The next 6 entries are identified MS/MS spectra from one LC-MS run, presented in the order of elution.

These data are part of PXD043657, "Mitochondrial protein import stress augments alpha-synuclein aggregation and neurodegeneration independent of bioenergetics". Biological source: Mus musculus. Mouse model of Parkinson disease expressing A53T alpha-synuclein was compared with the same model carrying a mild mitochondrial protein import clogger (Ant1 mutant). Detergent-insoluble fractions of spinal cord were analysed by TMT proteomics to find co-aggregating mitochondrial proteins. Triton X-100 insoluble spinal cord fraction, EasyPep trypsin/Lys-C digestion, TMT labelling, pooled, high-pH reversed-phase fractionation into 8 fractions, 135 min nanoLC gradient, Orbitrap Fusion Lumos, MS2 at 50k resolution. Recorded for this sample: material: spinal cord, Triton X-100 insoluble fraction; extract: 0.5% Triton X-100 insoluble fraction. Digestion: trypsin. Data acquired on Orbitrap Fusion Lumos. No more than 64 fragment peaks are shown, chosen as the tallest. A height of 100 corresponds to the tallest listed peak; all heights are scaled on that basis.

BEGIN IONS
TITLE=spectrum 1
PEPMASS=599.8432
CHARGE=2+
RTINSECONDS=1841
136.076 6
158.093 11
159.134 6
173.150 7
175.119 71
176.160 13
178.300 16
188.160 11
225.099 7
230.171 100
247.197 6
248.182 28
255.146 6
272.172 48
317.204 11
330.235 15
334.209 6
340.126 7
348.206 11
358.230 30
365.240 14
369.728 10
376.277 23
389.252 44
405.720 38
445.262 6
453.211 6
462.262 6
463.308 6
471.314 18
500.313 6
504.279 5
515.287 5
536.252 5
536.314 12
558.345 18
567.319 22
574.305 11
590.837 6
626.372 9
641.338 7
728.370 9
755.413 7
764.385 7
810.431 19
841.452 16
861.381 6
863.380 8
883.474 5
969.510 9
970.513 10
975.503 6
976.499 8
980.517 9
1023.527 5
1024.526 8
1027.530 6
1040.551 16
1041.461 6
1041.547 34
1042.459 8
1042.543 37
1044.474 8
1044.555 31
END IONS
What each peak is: 175.12 -> y1 +R, 389.25 -> y3 +LT, 504.28 -> y4 +D, 641.34 -> y5 +H, 728.37 -> y6 +S, 841.45 -> y7 +L, 358.23 -> b1 +(+229.16)-Q, 471.31 -> b2 +L, 558.35 -> b3 +S, 348.21 -> b4++ +H, 810.43 -> b5 +D, 405.72 -> b5++, 462.26 -> b6++ +L, 158.09 -> y1-NH3, 330.24 -> a1, 590.84 -> parent-H2O++, 340.13 -> internal-SHD, 453.21 -> internal-LSHD, 230.17 -> tag ion
Likeliest peptide: (+229.16)-QLSHDLTR (99%)
PTMs: a TMT 6/10/11-plex tag on the N-terminus | Share of listed intensity explained: 45% | Bonds covered: 7 of 7 | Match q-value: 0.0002 | From protein: Rho guanine nucleotide exchange factor 10 (Arhgef10, Q8C033)

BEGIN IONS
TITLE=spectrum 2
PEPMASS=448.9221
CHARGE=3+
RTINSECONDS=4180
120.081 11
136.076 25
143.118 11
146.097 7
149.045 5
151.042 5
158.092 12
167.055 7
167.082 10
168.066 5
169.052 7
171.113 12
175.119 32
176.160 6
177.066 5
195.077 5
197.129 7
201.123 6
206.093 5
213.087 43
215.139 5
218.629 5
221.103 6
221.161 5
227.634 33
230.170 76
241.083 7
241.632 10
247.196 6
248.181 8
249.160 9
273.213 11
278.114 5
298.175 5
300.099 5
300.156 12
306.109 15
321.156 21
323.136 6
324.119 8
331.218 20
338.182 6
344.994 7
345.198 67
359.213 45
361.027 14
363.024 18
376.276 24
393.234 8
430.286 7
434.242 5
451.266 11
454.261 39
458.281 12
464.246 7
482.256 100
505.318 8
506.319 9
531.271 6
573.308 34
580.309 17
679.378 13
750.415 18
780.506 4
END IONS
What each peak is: 175.12 -> y1 +R, 338.18 -> y2 +Y, 451.27 -> y3 +L, 580.31 -> y4 +E, 679.38 -> y5 +V, 750.42 -> y6 +A, 345.20 -> b1 +(+229.16)-D, 482.26 -> b2 +H, 241.63 -> b2++, 298.18 -> b3++ +I, 158.09 -> y1-NH3, 321.16 -> y2-NH3, 434.24 -> y3-NH3, 464.25 -> b2-H2O, 454.26 -> a2, 300.16 -> internal-AVE, 136.08 -> immonium Y, 230.17 -> tag ion
Likeliest peptide: (+229.16)-DHIAVELYR (99%)
PTMs: a TMT 6/10/11-plex tag on the N-terminus | Share of listed intensity explained: 49% | Bonds covered: 8 of 8 | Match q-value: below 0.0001 | From protein: Slit homolog 2 protein (Slit2, Q9R1B9)

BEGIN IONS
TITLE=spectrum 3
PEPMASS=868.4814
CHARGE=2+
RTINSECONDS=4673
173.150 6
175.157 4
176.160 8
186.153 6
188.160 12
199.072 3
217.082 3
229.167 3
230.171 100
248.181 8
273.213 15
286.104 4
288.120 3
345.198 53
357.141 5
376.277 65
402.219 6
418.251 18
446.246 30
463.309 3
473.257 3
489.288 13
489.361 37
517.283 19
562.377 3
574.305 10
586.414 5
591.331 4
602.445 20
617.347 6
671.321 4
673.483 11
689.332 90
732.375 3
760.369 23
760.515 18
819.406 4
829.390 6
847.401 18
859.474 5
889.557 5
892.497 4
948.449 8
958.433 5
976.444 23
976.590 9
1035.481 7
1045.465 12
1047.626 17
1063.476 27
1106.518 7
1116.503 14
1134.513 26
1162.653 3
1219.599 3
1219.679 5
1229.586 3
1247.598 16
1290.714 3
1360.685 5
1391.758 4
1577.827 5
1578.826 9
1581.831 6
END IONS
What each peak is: 376.28 -> y1 +K(+229.16), 489.36 -> y2 +L, 602.45 -> y3 +L, 673.48 -> y4 +A, 760.52 -> y5 +S, 889.56 -> y6 +E, 976.59 -> y7 +S, 1047.63 -> y8 +A, 1162.65 -> y9 +D, 1219.68 -> y10 +G, 1290.71 -> y11 +A, 1391.76 -> y12 +T, 345.20 -> b1 +(+229.16)-D, 446.25 -> b2 +T, 517.28 -> b3 +A, 574.31 -> b4 +G, 689.33 -> b5 +D, 760.37 -> b6 +A, 847.40 -> b7 +S, 976.44 -> b8 +E, 1063.48 -> b9 +S, 1134.51 -> b10 +A, 1247.60 -> b11 +L, 1360.69 -> b12 +L, 671.32 -> b5-H2O, 829.39 -> b7-H2O, 958.43 -> b8-H2O, 1045.47 -> b9-H2O, 1116.50 -> b10-H2O, 1229.59 -> b11-H2O, 418.25 -> a2, 489.29 -> a3, 732.38 -> a6, 819.41 -> a7, 948.45 -> a8, 1035.48 -> a9, 1106.52 -> a10, 1219.60 -> a11, 859.47 -> parent-H2O++, 199.07 -> internal-SE-H2O, 217.08 -> internal-SE, 288.12 -> internal-ASE, 230.17 -> tag ion
Likeliest peptide: (+229.16)-DTAGDASESALLK(+229.16) (99%)
PTMs: a TMT 6/10/11-plex tag on the N-terminus and a TMT 6/10/11-plex tag on K13 | Share of listed intensity explained: 86% | Bonds covered: 12 of 12 | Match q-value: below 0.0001 | From protein: Sodium/potassium-transporting ATPase subunit alpha-2 (Atp1a2, Q6PIE5)

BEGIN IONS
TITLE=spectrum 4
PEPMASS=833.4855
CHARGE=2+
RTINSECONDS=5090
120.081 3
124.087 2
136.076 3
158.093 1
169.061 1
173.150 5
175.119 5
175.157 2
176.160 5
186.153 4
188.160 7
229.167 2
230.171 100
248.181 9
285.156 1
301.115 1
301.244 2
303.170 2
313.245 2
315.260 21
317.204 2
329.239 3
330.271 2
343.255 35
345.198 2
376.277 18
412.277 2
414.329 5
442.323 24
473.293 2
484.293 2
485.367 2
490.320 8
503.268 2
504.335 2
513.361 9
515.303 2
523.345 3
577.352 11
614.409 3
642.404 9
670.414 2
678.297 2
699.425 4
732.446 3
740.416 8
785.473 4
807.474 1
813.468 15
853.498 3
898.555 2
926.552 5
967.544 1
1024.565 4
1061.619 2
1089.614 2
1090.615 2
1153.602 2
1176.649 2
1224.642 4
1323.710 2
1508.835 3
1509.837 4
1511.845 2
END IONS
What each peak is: 376.28 -> y1 +K(+229.16), 490.32 -> y2 +N, 577.35 -> y3 +S, 740.42 -> y4 +Y, 853.50 -> y5 +L, 967.54 -> y6 +N, 1024.57 -> y7 +G, 1153.60 -> y8 +E, 1224.64 -> y9 +A, 1323.71 -> y10 +V, 343.26 -> b1 +(+229.16)-L, 442.32 -> b2 +V, 513.36 -> b3 +A, 642.40 -> b4 +E, 699.43 -> b5 +G, 813.47 -> b6 +N, 926.55 -> b7 +L, 1089.61 -> b8 +Y, 1176.65 -> b9 +S, 473.29 -> y2-NH3, 315.26 -> a1, 414.33 -> a2, 485.37 -> a3, 614.41 -> a4, 785.47 -> a6, 898.56 -> a7, 1061.62 -> a8, 285.16 -> internal-GNL, 301.12 -> internal-EGN, 136.08 -> immonium Y, 230.17 -> tag ion, 1090.62 -> b8 iso1
Likeliest peptide: (+229.16)-LVAEGNLYSNK(+229.16) (99%)
PTMs: a TMT 6/10/11-plex tag on the N-terminus and a TMT 6/10/11-plex tag on K11 | Share of listed intensity explained: 78% | Bonds covered: 10 of 10 | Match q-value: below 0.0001 | From protein: Spectrin beta chain, erythrocytic (Sptb, P15508)

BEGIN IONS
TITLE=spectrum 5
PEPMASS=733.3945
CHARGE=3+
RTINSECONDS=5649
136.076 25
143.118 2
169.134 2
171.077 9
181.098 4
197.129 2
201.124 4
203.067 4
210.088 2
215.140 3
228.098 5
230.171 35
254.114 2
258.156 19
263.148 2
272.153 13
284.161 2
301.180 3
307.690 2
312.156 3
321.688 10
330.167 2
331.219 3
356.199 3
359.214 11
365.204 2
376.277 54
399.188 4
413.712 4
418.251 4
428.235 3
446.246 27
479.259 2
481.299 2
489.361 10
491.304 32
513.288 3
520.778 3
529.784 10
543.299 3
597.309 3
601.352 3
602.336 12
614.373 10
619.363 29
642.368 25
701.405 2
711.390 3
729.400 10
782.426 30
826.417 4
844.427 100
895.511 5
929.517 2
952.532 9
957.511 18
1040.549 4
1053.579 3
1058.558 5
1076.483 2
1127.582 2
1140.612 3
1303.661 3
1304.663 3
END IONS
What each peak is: 376.28 -> y1 +K(+229.16), 491.30 -> y2 +D, 619.36 -> y3 +Q, 782.43 -> y4 +Y, 895.51 -> y5 +L, 952.53 -> y6 +G, 1053.58 -> y7 +T, 1140.61 -> y8 +S, 359.21 -> b1 +(+229.16)-E, 446.25 -> b2 +S, 543.30 -> b3 +P, 642.37 -> b4 +V, 729.40 -> b5 +S, 844.43 -> b6 +D, 957.51 -> b7 +L, 1058.56 -> b8 +T, 1303.66 -> b11 +STG, 601.35 -> y3-H2O, 602.34 -> y3-NH3, 301.18 -> y3-H2O++, 428.24 -> b2-H2O, 711.39 -> b5-H2O, 826.42 -> b6-H2O, 1040.55 -> b8-H2O, 1127.58 -> b9-H2O, 331.22 -> a1, 418.25 -> a2, 614.37 -> a4, 701.41 -> a5, 929.52 -> a7, 169.13 -> internal-PV-CO, 197.13 -> internal-PV, 203.07 -> internal-SD, 215.14 -> internal-LT, 284.16 -> internal-SPV, 312.16 -> internal-DLT-H2O, 330.17 -> internal-DLT, 399.19 -> internal-PVSD, 136.08 -> immonium Y, 230.17 -> tag ion, 1304.66 -> b11 iso1
Likeliest peptide: (+229.16)-ESPVSDLTSTGLYQDK(+229.16) (99%)
PTMs: a TMT 6/10/11-plex tag on the N-terminus and a TMT 6/10/11-plex tag on K16 | Share of listed intensity explained: 81% | Bonds covered: 15 of 15 | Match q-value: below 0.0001 | From protein: Microtubule-associated protein 1B (Map1b, P14873)

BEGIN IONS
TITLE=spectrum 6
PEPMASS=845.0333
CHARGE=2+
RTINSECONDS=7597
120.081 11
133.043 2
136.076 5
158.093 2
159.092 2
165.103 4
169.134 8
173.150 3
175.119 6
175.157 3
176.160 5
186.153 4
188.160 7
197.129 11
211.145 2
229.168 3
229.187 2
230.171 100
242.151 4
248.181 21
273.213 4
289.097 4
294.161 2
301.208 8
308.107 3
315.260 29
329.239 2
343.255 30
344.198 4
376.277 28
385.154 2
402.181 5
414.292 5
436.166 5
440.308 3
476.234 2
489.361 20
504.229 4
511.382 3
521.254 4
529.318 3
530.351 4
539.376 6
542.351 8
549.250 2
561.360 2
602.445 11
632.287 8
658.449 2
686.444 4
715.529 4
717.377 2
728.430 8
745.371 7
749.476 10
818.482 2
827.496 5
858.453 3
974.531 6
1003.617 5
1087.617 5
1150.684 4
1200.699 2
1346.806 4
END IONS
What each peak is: 376.28 -> y1 +K(+229.16), 489.36 -> y2 +L, 602.45 -> y3 +I, 715.53 -> y4 +L, 1003.62 -> y6 +C(+57.02)Q, 1150.68 -> y7 +F, 1346.81 -> y9 +PV, 343.26 -> b1 +(+229.16)-L, 440.31 -> b2 +P, 539.38 -> b3 +V, 686.44 -> b4 +F, 974.53 -> b6 +C(+57.02)Q, 1087.62 -> b7 +L, 1200.70 -> b8 +I, 315.26 -> a1, 511.38 -> a3, 658.45 -> a4, 344.20 -> internal-PVF, 402.18 -> internal-C(+57.02)QL, 436.17 -> internal-FC(+57.02)Q, 504.23 -> internal-PVFC(+57.02), 549.25 -> internal-FC(+57.02)QL, 632.29 -> internal-PVFC(+57.02)Q, 745.37 -> internal-PVFC(+57.02)QL, 120.08 -> immonium F, 133.04 -> immonium C(cam), 230.17 -> tag ion
Likeliest peptide: (+229.16)-LPVFC(+57.02)QLILK(+229.16) (99%)
PTMs: a TMT 6/10/11-plex tag on the N-terminus, carbamidomethylation on C5 and a TMT 6/10/11-plex tag on K10 | Share of listed intensity explained: 64% | Bonds covered: 8 of 9 | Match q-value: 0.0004 | From protein: Inverted formin-2 (Inf2, Q0GNC1)
Apparently also in the isolation window: (+229.16)-ALQWVIPYIK(+229.16)/2 at m/z 845.03, with 414.29 -> b2, 542.35 -> b3, 728.43 -> b4, 749.48 -> y4, 827.50 -> b5